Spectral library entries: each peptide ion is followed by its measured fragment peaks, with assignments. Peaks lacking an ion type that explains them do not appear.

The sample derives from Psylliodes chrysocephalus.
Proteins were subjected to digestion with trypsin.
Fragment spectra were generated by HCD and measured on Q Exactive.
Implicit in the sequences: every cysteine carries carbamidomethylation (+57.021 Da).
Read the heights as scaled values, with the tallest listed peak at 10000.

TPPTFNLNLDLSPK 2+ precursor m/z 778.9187
120.081/3213 immonium F
129.102/3042 y1-H2O
130.086/1146 y1-NH3
147.113/2710 y1
171.113/9653 a2
199.108/4543 b2
200.139/769 internal NL-CO
201.123/1742 internal LS
226.154/787 y2-H2O
228.134/880 internal NL
229.119/1484 internal LD
244.166/3953 y2
278.149/952 b3-H2O
296.159/965 b3
331.199/1349 y3
444.279/1093 y4
679.871/1931 y12 2+
719.381/834 y13-H2O 2+
728.397/10000 y13 2+
786.425/874 y7
1113.576/1235 b10
1160.628/1440 y10
1261.661/978 y11
1358.730/6611 y12
How sure: 0.99